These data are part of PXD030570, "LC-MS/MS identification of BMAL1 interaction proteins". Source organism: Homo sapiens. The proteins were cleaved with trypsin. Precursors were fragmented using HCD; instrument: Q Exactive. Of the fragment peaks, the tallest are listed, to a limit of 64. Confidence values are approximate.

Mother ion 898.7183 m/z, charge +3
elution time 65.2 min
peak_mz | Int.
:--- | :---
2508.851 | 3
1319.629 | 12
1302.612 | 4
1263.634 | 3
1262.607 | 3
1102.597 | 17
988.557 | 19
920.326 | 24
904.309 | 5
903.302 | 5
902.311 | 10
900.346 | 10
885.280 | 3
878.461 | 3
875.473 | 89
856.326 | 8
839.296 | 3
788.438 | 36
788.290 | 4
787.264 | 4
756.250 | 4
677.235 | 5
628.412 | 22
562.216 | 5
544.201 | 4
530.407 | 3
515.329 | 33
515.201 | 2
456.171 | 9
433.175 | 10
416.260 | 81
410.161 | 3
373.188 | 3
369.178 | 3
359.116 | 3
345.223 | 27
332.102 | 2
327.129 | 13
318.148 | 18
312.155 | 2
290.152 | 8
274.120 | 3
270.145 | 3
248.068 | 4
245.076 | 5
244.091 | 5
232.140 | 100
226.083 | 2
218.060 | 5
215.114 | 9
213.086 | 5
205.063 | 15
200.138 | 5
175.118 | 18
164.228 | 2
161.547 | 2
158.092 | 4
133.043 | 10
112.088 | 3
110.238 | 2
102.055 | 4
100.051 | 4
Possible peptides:
1. M(ox)GLDEDNEPDNEGC(cam)NLSC(cam)LVAIGR [0.99]
Modifications: oxidation on M1, carbamidomethylation on C14 and carbamidomethylation on C18 | Intensity explained: 88% | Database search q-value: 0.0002
Fragment assignments: y2 232.140, y8 875.473, y4 416.260, y7 788.438, y5 515.329, y3 345.223, b8 920.326, y6 628.412, y9 988.557, b3 318.148, y1 175.118, y10 1102.597, b2 205.063, int(PDN) 327.129, immonium C(cam) 133.043, b4 433.175, b8-H2O 902.311, int(DNEP) 456.171, y2-NH3 215.114, a3 290.152, b8-CH4SO 856.326, b8-NH3 M+1 904.309, b8-NH3 903.302, int(DE) 245.076, int(GC(cam)) 218.060, b5 562.216, int(NE) 244.091, int(PD) 213.086, int(SC(cam)) 248.068, y1-NH3 158.092, immonium E 102.055, b5-H2O 544.201, b4-CH4SO 369.178, int(C(cam)LV) 373.188, immonium R-NH3 112.088, int(EDN) 359.116, int(C(cam)L) 274.120, int(GC(cam)N) 332.102, int(NE-H2O) 226.083